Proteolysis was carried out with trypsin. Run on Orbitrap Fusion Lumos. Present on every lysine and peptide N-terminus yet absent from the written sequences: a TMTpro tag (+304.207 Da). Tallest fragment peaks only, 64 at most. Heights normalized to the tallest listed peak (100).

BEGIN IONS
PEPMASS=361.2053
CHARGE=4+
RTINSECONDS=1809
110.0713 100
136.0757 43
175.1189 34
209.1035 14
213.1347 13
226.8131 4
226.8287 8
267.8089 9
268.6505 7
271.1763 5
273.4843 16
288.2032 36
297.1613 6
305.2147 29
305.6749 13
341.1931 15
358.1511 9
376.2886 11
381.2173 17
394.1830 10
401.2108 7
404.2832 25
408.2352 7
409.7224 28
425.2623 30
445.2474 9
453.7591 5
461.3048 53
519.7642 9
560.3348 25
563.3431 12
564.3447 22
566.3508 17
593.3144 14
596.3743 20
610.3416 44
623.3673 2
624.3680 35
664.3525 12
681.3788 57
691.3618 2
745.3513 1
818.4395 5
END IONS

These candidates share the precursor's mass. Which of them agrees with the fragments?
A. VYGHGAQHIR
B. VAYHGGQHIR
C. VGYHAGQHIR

VGYHAGQHIR (C). Matching b and y ions: 14 for A, 9 for B and 17 for C.

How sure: 99%
Peak labels: 175.1189 = y1 +R; 288.2032 = y2 +I; 425.2623 = y3 +H; 213.1347 = y3++; 610.3416 = y5 +GQ; 305.6749 = y5++; 681.3788 = y6 +A; 341.1931 = y6++; 818.4395 = y7 +H; 409.7224 = y7++; 273.4843 = y7+++; 519.7642 = y9++ +GY; 404.2832 = b1 +V; 461.3048 = b2 +G; 624.3680 = b3 +Y; 381.2173 = b4++ +H; 445.2474 = b6++ +AG; 271.1763 = y2-NH3; 408.2352 = y3-NH3; 268.6505 = y4-NH3++; 593.3144 = y5-NH3; 297.1613 = y5-NH3++; 664.3525 = y6-NH3; 401.2108 = y7-NH3++; 376.2886 = a1; 596.3743 = a3; 209.1035 = internal-HA; 358.1511 = internal-GYH; 394.1830 = internal-HAGQ; 110.0713 = imm(H); 136.0757 = imm(Y); 305.2147 = cleaved tag